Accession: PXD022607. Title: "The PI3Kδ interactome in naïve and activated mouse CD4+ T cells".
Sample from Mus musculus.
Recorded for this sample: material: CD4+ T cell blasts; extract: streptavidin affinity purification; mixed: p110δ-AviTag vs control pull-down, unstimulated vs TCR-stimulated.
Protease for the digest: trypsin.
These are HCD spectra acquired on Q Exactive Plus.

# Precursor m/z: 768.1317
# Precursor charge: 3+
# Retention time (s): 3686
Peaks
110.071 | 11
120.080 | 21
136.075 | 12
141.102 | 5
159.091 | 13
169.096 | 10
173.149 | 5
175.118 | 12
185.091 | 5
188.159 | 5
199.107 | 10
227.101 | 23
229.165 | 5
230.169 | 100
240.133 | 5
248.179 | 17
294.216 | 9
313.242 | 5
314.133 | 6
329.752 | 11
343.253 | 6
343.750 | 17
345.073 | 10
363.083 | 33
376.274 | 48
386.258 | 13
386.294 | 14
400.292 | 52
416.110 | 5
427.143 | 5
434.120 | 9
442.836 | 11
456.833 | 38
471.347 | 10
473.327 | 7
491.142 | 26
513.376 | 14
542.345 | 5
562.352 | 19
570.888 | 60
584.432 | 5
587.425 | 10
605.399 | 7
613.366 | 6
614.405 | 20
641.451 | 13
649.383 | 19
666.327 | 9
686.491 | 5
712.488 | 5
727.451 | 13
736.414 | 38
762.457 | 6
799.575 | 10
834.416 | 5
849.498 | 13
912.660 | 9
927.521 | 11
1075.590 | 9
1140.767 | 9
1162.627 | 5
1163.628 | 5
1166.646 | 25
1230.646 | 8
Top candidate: (tmt)-K(tmt)VLIIDSPEISSWK(tmt)
Confidence: 99%
Molecular formula: C99[13C]12H183N20[15N]3O28; Precursor error: -8.0 ppm; Matched intensity: 62%; Bond coverage: 12 of 13; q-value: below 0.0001; Protein match: GTPase IMAP family member 8 (Gimap8, Q75N62); Location: 335-348
What each peak is: whole tag = 230.169 | b6++ = 570.888 | b3++ = 400.292 | y1 = 376.274 | y4 = 736.414 | b4++ = 456.833 | int PE = 227.101 | b7++ = 614.405 | y2 = 562.352 | y3 = 649.383 | b2++ = 343.750 | b5++ = 513.376 | imm W = 159.091 | b9++ = 727.451 | y5 = 849.498 | int PE-CO = 199.107 | b3 = 799.575 | b1 = 587.425 | y7 = 1075.590 | b4 = 912.660 | b6 = 1140.767 | b1++ = 294.216 | b7-H2O++ = 605.399 | precursor-NH3+++ = 762.457 | int SPE = 314.133 | int SP = 185.091 | y8 isotope = 1163.628 | b2 = 686.491 | y8 = 1162.627